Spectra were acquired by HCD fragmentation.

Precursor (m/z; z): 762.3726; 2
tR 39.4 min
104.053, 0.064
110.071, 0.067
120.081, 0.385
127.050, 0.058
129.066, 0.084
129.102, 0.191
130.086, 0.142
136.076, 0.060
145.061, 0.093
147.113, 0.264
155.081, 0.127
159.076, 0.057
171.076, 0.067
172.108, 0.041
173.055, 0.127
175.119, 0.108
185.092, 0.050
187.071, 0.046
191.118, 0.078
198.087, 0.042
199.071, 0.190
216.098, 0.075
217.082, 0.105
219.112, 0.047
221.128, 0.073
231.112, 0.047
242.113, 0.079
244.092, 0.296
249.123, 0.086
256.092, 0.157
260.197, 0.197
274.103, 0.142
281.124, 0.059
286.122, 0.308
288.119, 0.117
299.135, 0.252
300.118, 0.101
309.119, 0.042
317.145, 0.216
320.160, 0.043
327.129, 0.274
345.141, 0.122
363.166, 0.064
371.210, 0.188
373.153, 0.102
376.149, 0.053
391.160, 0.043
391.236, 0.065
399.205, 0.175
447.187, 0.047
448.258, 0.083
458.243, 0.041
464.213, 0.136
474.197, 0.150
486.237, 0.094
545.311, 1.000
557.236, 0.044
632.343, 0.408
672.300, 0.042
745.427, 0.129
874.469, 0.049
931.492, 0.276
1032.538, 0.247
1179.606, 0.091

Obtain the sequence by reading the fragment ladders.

The 2+ precursor at m/z 762.3726 corresponds to a neutral mass of 1522.731 Da.

y ladder (C-terminus first), start = water + proton (19.018):
y1 147.113: +128.095 = K
y2 260.197: +113.084 = L/I
y3 391.236: +131.039 = M
y4 448.258: +57.022 = G
y5 545.311: +97.053 = P
y6 632.343: +87.032 = S
y7 745.427: +113.084 = L/I
y8 874.469: +129.042 = E
y9 931.492: +57.023 = G
y10 1032.538: +101.046 = T
y11 1179.606: +147.068 = F
Mass difference, last y ion to MH+: 344.13 = an unread stretch

For the b series, read from the N-terminus and start from a proton (1.007):
b2 217.082: +216.075 = possibly D + T, or E + S (order not shown)
b3 274.103: +57.021 = G
b4 345.141: +71.038 = A

Putting the steps together: <216.075>GAFTGELSPGMLK. This is not a full sequence. I and L are not distinguished.

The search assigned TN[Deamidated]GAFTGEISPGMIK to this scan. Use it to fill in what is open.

216.075 = TN[Deamidated] (calculated 216.075)
The whole peptide comes to 1522.734 Da, against 1522.731 measured.

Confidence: very strong
Annotated peaks: y5 545.311; y6 632.343; Imm-F 120.081; int. PGM 286.122; int. N[Deamidated]GA 244.092; y9 931.492; b4-H2O 327.129; y1 147.113; y10 1032.538; a4 317.145; y2 260.197; y1-H2O 129.102; b2-H2O 199.071; int. PGMI 399.205; b3-H2O 256.092; b5-H2O 474.197; y1-NH3 130.086; b3 274.103; y7 745.427; int. N[Deamidated]G 173.055; int. PG 155.081; b4 345.141; int. TGE 288.119; b2 217.082; int. SPGM 373.153; int. N[Deamidated]G-CO 145.061; y11 1179.606; int. FT 249.123; int. GA 129.066; y4 448.258; int. SPG 242.113; int. AF-CO 191.118; int. FT-CO 221.128; y3 391.236; Imm-M 104.053; int. TG 159.076; int. SP 185.092; y8 874.469; int. AF 219.112; int. FT-H2O 231.112; int. GE 187.071; int. N[Deamidated]GAF 391.160; int. AFT 320.160